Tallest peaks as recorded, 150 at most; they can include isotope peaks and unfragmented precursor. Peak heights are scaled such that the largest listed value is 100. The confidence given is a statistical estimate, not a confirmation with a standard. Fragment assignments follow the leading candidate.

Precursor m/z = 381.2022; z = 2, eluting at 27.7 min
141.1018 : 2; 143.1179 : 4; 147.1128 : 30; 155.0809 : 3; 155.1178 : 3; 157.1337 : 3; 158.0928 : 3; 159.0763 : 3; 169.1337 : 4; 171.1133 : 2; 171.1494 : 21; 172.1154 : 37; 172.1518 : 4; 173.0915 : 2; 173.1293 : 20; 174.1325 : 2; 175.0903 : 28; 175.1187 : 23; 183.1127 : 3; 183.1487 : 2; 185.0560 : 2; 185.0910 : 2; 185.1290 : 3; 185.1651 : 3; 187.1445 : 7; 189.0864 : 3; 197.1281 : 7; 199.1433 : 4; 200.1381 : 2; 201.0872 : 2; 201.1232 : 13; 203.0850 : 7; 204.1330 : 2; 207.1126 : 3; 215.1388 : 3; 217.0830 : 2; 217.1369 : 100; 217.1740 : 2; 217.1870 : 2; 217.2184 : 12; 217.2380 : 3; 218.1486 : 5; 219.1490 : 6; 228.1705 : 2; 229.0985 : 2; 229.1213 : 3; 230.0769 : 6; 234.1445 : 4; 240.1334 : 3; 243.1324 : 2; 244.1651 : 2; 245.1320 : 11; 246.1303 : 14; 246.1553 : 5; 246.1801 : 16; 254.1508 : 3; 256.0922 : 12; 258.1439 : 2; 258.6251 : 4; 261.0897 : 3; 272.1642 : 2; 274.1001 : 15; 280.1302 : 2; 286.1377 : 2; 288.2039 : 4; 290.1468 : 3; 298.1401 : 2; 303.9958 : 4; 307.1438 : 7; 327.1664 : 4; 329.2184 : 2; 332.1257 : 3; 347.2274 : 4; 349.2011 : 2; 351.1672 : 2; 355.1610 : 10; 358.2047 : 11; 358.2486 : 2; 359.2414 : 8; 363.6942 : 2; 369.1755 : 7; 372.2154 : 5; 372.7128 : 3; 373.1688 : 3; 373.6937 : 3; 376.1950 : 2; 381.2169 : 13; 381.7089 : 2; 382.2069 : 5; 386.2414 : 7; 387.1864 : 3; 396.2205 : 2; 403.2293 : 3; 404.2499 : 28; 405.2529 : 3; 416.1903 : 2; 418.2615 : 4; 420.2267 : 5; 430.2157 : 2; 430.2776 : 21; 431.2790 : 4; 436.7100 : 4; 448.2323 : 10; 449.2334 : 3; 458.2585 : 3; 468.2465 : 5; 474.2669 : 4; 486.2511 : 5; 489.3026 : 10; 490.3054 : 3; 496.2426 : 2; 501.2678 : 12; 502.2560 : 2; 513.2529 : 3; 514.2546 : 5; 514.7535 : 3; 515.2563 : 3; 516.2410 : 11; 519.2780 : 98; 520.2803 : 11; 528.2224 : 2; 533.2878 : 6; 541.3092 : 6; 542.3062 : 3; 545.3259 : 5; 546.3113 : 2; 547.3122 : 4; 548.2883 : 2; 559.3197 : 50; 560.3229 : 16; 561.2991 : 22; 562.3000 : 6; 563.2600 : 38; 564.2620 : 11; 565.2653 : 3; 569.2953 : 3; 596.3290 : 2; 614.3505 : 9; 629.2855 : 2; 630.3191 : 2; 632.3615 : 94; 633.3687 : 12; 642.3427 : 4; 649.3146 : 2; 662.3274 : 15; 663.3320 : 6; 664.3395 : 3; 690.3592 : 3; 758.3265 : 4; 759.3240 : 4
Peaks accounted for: 158.0928 y1-NH3; 175.0903 a2; 175.1187 y1; 203.0850 b2; 246.1553 y2; 332.1257 b3; 359.2414 y3; 430.2776 y4; 431.2790 y4 13C; 516.2410 b5; 541.3092 y5-H2O; 559.3197 y5; 560.3229 y5 13C; 690.3592 y6
Ranked matches:
1) AMEALAR - 99%
Formula: C31H56N10O10S | Calculated monoisotopic mass: 760.3902 Da | Observed mass: 760.390 Da

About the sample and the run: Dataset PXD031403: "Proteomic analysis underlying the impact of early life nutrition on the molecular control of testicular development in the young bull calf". Origin (species): Bos taurus. Sample details: material: testes parenchyma. enzyme=trypsin. Fragmentation was carried out by HCD, with Q Exactive as the instrument.